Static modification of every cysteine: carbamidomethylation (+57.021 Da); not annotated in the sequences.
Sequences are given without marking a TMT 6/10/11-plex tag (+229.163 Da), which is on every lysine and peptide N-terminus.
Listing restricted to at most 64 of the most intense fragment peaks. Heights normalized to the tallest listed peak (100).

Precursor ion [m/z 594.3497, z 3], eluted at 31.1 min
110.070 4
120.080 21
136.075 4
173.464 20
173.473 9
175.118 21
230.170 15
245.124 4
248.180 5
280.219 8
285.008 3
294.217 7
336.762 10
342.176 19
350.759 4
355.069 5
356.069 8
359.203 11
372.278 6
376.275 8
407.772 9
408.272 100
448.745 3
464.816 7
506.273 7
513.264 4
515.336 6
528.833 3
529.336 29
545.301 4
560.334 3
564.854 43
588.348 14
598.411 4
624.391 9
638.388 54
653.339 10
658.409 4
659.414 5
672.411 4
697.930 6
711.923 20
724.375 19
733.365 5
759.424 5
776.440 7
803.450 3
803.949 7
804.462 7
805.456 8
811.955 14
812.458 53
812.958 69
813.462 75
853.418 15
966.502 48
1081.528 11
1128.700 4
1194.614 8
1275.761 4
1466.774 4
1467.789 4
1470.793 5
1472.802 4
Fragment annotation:
y1: 175.118
y3: 359.203
y4: 506.273
y5: 653.339
y6: 724.375
y7: 853.418
y8: 966.502
y9: 1081.528
y10: 1194.614
b1++: 294.217
b2++: 350.759
b3++: 408.272
b4++: 464.816
b5++: 529.336
b6: 1128.700
b6++: 564.854
b7: 1275.761
b7++: 638.388
b8++: 711.923
y2-NH3: 245.124
y3-NH3: 342.176
precursor-H2O+++: 588.348
F immonium: 120.080
whole tag: 230.170
Best candidate: KIDIEAFFPSR (99%)
Calculated monoisotopic mass: 1780.0289 Da; Precursor error: -0.9 ppm; Intensity explained: 54%; Protein match: serine--tRNA ligase (CTHT_0007410, G0RYP4); Position in protein: 437-447; Taxon: Chaetomium thermophilum; Precursor neutral mass: 1780.027 Da; Stretches of unproven order: P9-S10

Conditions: Species sampled: Thermochaetoides thermophila. The sample: strain: CGMCC 3.17990; material: mycelium; medium: CCM medium; time: 3 days growth; temperature: 30, 50 and 55 °C mixed in one TMT set; fraction: 5. The proteins were cleaved with trypsin. The spectra come from Q Exactive Plus, and fragmentation was by HCD.